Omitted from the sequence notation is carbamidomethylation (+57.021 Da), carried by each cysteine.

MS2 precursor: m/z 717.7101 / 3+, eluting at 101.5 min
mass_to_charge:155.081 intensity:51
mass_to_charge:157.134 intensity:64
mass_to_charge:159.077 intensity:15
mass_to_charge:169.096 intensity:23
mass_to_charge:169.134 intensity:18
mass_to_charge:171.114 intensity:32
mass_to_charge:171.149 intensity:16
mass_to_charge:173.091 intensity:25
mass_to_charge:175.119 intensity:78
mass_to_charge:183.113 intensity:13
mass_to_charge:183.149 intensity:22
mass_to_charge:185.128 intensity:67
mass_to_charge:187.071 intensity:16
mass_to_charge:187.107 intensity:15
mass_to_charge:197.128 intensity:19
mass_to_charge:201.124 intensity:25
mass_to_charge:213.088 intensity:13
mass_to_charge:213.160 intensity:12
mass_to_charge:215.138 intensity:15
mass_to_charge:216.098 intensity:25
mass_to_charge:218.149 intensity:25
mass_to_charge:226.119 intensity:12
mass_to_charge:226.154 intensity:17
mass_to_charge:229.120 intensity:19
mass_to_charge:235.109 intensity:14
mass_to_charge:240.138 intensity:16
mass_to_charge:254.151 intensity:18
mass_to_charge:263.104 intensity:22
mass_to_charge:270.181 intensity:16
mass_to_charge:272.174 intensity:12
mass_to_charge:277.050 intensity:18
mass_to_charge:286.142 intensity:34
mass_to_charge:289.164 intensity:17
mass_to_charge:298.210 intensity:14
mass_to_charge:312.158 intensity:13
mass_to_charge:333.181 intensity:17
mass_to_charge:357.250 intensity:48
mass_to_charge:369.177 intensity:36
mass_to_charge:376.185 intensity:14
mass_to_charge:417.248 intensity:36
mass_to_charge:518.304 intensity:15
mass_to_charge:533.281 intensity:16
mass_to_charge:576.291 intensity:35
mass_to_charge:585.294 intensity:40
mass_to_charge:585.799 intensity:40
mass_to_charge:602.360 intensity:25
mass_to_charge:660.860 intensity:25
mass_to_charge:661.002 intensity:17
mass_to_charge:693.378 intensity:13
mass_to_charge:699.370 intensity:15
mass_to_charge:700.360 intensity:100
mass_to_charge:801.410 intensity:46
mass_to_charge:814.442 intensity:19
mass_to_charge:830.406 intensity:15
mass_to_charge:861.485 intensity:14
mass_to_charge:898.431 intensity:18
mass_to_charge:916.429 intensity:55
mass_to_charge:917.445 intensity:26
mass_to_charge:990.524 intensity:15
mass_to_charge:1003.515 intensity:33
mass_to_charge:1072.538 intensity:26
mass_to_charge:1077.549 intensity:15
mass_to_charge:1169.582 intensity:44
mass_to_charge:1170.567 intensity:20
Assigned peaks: {"175.12": "y1", "417.25": "y3", "700.36": "y6", "801.41": "y7", "916.43": "y8", "1072.54": "y10", "1169.58": "y11", "585.29": "y11^2", "171.11": "b2", "270.18": "b3", "814.44": "b9", "898.43": "y8-18", "576.29": "y11-18^2", "226.12": "internal-APG", "254.15": "internal-PGV", "369.18": "internal-PGVD", "585.80": "y11^2 M+1"}
Putative peptide: IGVMVTAAAPAPGVDTPADLER (90%)
Mods: none | Formula: C93H155N25O31S | Cleavages seen: 10 of 21 | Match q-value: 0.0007 | From protein: 3-deoxy-manno-octulosonate cytidylyltransferase (kdsB, Q1LR07) | Protein positions: 234-255 | Precursor neutral mass: 2150.108 Da | Residues whose order the peaks leave open: I1-G2, M4-A9, P10-A11, G13-V14, P17-D19, L20-E21

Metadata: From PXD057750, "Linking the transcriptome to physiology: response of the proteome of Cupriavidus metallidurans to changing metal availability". In terms of species, the sample is from Cupriavidus metallidurans CH34. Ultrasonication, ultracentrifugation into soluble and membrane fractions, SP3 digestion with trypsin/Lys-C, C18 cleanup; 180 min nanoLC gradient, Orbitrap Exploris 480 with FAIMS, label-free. The enzyme used for digestion was trypsin. MS instrument: Orbitrap Exploris 480 | fragmentation: HCD.